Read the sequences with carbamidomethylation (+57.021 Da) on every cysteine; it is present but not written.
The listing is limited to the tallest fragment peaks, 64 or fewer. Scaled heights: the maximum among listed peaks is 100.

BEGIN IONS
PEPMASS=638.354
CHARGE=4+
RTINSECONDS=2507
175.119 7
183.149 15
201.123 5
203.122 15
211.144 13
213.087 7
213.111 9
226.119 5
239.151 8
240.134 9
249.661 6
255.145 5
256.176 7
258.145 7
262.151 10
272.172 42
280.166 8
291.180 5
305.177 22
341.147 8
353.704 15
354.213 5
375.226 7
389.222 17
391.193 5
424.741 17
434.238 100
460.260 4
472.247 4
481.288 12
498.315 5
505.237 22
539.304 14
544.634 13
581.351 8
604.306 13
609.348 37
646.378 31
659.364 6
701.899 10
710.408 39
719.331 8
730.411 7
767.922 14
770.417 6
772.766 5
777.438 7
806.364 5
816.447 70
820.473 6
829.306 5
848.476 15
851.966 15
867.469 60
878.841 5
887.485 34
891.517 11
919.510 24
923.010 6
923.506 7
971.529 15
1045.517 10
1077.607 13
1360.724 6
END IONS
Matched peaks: 175.119 = y1 +R, 272.172 = y2 +P, 472.247 = y4 +AE, 646.378 = y12^2, 710.408 = y13^2 +Q, 767.922 = y14^2 +D, 816.447 = y15^2 +P, 544.634 = y15^3, 851.966 = y16^2 +A, 887.485 = y17^2 +A, 923.010 = y18^2 +A, 971.529 = y19^2 +P, 256.176 = b2 +VR, 481.288 = b4 +PQ, 609.348 = b5 +Q, 305.177 = b5^2, 353.704 = b6^2 +P, 777.438 = b7 +A, 389.222 = b7^2, 848.476 = b8 +A, 424.741 = b8^2, 919.510 = b9 +A, 460.260 = b9^2, 255.145 = y2-NH3, 701.899 = y13-NH3^2, 239.151 = b2-NH3, 581.351 = a5, 891.517 = a9, 201.123 = internal-TV, 213.087 = internal-PD, 226.119 = internal-PQ, 240.134 = internal-PAA, 258.145 = internal-TVG, 341.147 = internal-PDQ, 923.506 = y18^2 isotope
Best hit: VRPQQPAAAPDQPVRPTVGIAEPR, probability 99%
Elemental formula: C111H184N36O33; Monoisotopic mass: 2549.3827 Da; Intensity explained: 59%; Cleavages seen: 13 of 23; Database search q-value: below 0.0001; Order not shown by the fragments: V1-R2, P3-Q4, P13-I20, A21-E22

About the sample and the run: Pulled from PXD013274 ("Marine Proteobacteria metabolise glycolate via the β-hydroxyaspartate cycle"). The sample was taken from Paracoccus denitrificans PD1222. Sample details: strain: PD1222; material: cells; time: mid-exponential phase; extract: SDS lysate, tryptic peptides (SP3). Protease: trypsin. Spectra from Q Exactive.